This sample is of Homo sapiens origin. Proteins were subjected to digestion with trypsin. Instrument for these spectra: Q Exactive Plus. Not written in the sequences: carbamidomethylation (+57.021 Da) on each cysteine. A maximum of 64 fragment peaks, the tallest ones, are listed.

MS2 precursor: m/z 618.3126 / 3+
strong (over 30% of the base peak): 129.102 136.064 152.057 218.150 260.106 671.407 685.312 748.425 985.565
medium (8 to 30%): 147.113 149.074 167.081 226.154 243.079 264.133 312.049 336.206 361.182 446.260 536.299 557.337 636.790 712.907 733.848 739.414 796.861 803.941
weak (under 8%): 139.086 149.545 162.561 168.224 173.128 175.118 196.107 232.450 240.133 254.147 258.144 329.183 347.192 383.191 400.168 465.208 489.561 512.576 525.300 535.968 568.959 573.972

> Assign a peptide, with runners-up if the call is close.
1. MQAS[Phospho]IEKGGSLPKVEAK | almost certain, 99%

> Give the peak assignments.
129.102	y1-18
147.113	y1
218.150	y2
226.154	internal PK
240.133	internal EK-18
243.079	b2-17
258.144	internal EK
260.106	b2
329.183	y3-18
336.206	y6(2+)
347.192	y3
400.168	b4-98
446.260	y4
525.300	internal PKVEA
557.337	y11(2+)
671.407	y6
712.907	y14-98(2+)
748.425	y15-98(2+)
985.565	y10

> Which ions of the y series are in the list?
y1, y2, y3, y4, y6, y10 and y11.

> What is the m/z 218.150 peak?
m/z 218.150 represents y2, namely the last 2 residues (AK), charge 1+.

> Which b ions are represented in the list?
b2.

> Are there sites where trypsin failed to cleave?
The number of missed sites is 2: after K7 and K13.